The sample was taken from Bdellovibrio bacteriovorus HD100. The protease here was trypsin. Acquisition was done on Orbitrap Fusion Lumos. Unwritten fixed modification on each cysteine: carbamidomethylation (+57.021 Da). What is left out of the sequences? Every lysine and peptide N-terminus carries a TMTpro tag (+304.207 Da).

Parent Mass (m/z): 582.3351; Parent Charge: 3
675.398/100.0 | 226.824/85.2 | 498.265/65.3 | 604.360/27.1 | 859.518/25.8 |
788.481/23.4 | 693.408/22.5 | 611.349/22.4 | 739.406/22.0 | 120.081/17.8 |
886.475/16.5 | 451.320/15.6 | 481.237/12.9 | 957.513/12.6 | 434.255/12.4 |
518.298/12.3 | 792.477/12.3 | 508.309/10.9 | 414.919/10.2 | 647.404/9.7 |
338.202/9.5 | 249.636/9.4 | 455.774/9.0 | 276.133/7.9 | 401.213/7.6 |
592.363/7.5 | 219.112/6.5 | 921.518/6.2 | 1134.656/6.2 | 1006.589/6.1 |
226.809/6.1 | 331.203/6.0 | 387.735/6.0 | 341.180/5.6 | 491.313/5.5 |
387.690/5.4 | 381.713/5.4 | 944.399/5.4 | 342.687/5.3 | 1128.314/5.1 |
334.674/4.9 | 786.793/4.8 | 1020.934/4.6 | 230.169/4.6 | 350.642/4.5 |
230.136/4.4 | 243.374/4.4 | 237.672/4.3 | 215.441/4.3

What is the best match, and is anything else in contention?
ELGAIAFQLPPER
Est. probability: 0.99

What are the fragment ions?
  120.081 immonium F
  219.112 int(AF)
  249.636 y4^2
  276.133 int(FQ)
  401.213 y3
  434.255 b1
  481.237 y4-NH3
  498.265 y4
  604.360 b3
  611.349 y5
  647.404 a4
  675.398 b4
  739.406 y6
  788.481 b5
  859.518 b6
  886.475 y7
  957.513 y8
  1006.589 b7

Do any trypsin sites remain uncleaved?
Zero.

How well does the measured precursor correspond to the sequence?
Calc. m/z 582.3354, error -0.5 ppm.

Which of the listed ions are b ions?
b1, b3, b4, b5, b6 and b7.